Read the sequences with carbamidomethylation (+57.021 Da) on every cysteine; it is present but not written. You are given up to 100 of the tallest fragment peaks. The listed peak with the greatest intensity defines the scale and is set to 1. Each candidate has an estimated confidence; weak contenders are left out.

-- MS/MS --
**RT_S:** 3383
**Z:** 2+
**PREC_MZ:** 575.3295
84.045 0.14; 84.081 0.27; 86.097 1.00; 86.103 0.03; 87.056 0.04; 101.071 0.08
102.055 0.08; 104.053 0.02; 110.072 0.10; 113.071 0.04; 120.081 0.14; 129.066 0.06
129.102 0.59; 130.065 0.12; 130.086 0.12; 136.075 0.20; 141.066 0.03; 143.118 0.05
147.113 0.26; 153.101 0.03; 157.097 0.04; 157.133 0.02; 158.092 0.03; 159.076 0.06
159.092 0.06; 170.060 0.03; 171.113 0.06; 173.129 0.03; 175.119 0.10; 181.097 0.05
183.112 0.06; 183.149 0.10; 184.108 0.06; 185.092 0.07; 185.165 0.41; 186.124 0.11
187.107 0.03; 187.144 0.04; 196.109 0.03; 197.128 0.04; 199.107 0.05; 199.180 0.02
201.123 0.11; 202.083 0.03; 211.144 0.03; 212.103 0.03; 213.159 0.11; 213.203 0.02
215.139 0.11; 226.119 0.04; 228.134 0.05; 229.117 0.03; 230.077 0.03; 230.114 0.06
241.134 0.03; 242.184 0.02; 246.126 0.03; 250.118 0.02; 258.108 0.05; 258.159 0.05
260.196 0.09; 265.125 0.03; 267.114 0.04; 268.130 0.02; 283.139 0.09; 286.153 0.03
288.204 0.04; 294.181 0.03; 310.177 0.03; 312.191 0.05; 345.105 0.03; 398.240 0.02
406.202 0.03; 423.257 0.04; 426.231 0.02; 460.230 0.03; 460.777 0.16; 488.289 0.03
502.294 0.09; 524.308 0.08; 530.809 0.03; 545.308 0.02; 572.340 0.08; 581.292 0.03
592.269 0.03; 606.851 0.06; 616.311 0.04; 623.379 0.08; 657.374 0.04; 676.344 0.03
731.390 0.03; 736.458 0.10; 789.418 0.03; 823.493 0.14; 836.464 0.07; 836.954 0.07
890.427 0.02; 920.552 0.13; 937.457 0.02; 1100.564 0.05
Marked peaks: y1 +K 147.113; y2 +L 260.196; y3 +Y 423.257; y4 +T 524.308; y5 +V 623.379; y5 2+ 312.191; y6 +L 736.458; y7 +S 823.493; y8 +P 920.552; y8 2+ 460.777; b2 +AG 129.066; b3 +T 230.114; y1-H2O 129.102; y1-NH3 130.086; y2-H2O 242.184; y9-H2O 2+ 502.294; y10-H2O 2+ 530.809; b3-H2O 212.103; a2 101.071; imm K-NH3 84.081; imm L/I 86.097; imm Y 136.075
Possible identities:
  AGTPSLVTYLK, secure, 99%
Modifications: none | Calculated monoisotopic mass: 1148.6441 Da | Protein match: Obscurin (Obscn, A2AAJ9) | Species: Mus musculus | Order not shown by the fragments: A1-G2

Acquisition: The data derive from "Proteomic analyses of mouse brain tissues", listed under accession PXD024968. Organism(s): Mus musculus. The digesting enzyme was trypsin. Acquired on Q Exactive HF with HCD.